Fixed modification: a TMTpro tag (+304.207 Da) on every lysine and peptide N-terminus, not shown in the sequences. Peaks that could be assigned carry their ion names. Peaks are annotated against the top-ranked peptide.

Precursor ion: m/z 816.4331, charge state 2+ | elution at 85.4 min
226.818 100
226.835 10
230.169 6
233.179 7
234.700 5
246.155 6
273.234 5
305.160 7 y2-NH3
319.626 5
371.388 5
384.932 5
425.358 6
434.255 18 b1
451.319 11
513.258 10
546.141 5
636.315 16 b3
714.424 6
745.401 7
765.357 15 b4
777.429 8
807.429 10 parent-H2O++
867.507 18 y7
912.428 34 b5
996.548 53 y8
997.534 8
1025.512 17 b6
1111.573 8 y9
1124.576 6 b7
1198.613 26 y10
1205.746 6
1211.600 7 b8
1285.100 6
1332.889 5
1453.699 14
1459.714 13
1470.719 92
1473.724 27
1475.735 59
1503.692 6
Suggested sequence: ESDEFLVSVFR (confident, 99%)
Mods: only the fixed ones
Calculated mass: 1630.8527 Da
Precursor mass error: -0.7 ppm
Organism: Bdellovibrio bacteriovorus

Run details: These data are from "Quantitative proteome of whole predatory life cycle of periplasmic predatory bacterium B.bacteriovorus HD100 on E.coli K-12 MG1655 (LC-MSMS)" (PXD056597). organism=Bdellovibrio bacteriovorus HD100. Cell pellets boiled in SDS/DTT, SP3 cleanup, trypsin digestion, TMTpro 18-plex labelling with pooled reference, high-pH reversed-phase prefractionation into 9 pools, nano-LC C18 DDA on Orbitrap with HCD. Sample conditions: strain: HD100 and K-12 MG1655; material: cell pellet; genotype: wild type; medium: Ca/HEPES buffer. Proteins were subjected to digestion with trypsin. MS used: Orbitrap Fusion Lumos.